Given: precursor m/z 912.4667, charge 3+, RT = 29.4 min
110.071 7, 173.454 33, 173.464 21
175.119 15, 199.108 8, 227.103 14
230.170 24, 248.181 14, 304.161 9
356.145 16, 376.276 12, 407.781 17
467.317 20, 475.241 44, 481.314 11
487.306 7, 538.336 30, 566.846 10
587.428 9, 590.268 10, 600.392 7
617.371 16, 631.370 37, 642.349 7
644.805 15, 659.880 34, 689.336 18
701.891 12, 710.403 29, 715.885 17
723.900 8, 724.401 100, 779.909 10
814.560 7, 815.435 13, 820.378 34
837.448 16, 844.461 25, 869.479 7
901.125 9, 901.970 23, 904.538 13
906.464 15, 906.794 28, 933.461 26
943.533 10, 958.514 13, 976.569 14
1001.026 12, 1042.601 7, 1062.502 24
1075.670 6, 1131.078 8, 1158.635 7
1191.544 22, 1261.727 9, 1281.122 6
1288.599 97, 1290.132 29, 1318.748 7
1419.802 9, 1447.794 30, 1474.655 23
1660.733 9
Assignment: [+229.1629]-K[+229.1629]LNFNGEGEPEELMVDNWR
Certainty: 99%
Formula: C115[13C]8H189N29[15N]2O37S; Calculated mass: 2734.3790 Da; Precursor mass error: -0.3 ppm; Bonds covered: 16 of 18; From protein: Carbonic anhydrase 2 (CA2, P00918); Protein's organism: Homo sapiens; Observed mass: 2734.378 Da; Order not fixed by the main ion series: L2-N3, N17-W18
Interpreted peaks:
175.119  y1
475.241  y3
590.268  y4
689.336  y5
820.378  y6
933.461  y7
1062.502  y8
1191.544  y9
1288.599  y10
644.805  y10 2+
1474.655  y12
1660.733  y14
587.428  b1
814.560  b3
407.781  b3 2+
481.314  b4 2+
1075.670  b5
538.336  b5 2+
566.846  b6 2+
1261.727  b7
631.370  b7 2+
1318.748  b8
659.880  b8 2+
1447.794  b9
724.401  b9 2+
837.448  b11 2+
901.970  b12 2+
958.514  b13 2+
1131.078  b16 2+
715.885  b9-NH3 2+
1419.802  a9
906.464  prec-H2O 3+
906.794  prec-NH3 3+
199.108  int EP-CO
227.103  int EP
356.145  int EPE
230.170  whole tag

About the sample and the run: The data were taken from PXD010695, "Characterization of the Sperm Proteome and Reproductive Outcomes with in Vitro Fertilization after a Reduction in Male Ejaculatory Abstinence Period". The biological material was derived from Homo sapiens. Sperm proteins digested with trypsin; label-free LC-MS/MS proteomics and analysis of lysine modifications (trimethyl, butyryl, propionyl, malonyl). Sample details: material: sperm from semen; clinical group: normal. Digested with trypsin. Which instrument and fragmentation? Orbitrap Fusion and HCD.